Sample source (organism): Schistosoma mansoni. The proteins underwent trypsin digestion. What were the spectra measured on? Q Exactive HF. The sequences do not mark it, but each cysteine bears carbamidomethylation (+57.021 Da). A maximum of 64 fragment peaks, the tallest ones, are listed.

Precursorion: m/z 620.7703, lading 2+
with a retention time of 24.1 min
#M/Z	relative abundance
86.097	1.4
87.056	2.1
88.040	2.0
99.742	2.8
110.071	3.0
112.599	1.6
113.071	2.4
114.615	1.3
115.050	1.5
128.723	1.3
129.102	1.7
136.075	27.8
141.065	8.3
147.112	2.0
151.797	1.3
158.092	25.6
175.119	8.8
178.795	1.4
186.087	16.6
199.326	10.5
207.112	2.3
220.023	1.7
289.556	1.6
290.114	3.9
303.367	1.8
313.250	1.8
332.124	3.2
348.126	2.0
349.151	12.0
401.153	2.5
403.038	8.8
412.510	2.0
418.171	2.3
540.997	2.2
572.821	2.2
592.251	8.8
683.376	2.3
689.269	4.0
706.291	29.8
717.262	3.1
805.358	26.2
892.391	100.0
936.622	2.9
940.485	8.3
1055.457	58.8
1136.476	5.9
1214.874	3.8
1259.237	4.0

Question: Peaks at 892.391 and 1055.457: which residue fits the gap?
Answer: That is a gap of 163.066, so it matches tyrosine (Y) (residue mass 163.063).

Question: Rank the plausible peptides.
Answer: NAYSVNCQER
Estimated confidence: 99%

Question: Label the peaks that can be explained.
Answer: a(1) (87.056), imm. Y (136.075), a(2) (158.092), y(1) (175.119), b(2) (186.087), b(3)-NH3 (332.124), b(3) (349.151), b(4)-H2O (418.171), y(4) (592.251), y(5)-NH3 (689.269), y(5) (706.291), y(6) (805.358), y(7) (892.391), y(8) (1055.457)

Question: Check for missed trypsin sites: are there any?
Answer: No missed sites.

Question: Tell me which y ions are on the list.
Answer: y1, y4, y5, y6, y7 and y8.

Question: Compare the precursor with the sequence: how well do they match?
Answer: Error in ppm: -3.4 (calculated m/z 620.7724).

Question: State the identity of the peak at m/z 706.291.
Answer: m/z 706.291 represents y(5), namely the last 5 residues (NCQER), charge 1+.